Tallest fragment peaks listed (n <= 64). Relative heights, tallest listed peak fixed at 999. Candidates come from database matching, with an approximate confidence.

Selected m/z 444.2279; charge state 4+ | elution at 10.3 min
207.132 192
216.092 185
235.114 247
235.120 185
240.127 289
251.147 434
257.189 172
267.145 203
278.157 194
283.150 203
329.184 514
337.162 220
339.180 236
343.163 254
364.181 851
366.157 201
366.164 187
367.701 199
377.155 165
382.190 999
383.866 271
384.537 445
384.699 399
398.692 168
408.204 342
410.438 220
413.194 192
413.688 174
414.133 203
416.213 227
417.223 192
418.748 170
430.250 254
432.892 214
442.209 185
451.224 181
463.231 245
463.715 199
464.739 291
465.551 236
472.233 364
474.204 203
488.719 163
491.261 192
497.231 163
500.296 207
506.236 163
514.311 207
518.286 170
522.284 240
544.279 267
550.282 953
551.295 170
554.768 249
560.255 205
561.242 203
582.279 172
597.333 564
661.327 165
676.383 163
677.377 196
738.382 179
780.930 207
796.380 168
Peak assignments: 597.333 = y5, 367.701 = y6++, 544.279 = y9++, 251.147 = b2, 382.190 = b3, 240.127 = b4++, 550.282 = b5, 408.204 = b7++, 472.233 = b8++, 364.181 = b3-H2O, 463.231 = b8-H2O++, 463.715 = b8-NH3++, 522.284 = a5, 329.184 = int. SQL, 337.162 = int. AHQ, 676.383 = int. PHSQLL
Possible sequences:
- HIMPAHQQPHSQLLH, firm
Modified residues: none; Formula: C78H120N26O20S; Theoretical neutral mass: 1772.8893 Da; Bonds covered: 9 of 14; Source protein: Ubiquitin-associated protein 2 (Ubap2, Q91VX2); Residues: 1079-1093; Organism: Mus musculus

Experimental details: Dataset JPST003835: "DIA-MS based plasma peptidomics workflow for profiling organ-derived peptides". The material is from Mus musculus. The study builds a DIA-MS peptidomics workflow for mouse plasma, using organ-derived peptides to make empirical spectral libraries. Peptide extracts from plasma and eleven organs were acquired by DDA and DIA, used to build libraries, and then applied to plasma DIA data. The sample: material: kidney; extract: endogenous peptide extract. No digest: the peptides were measured without adding a protease. Instrument | timsTOF HT.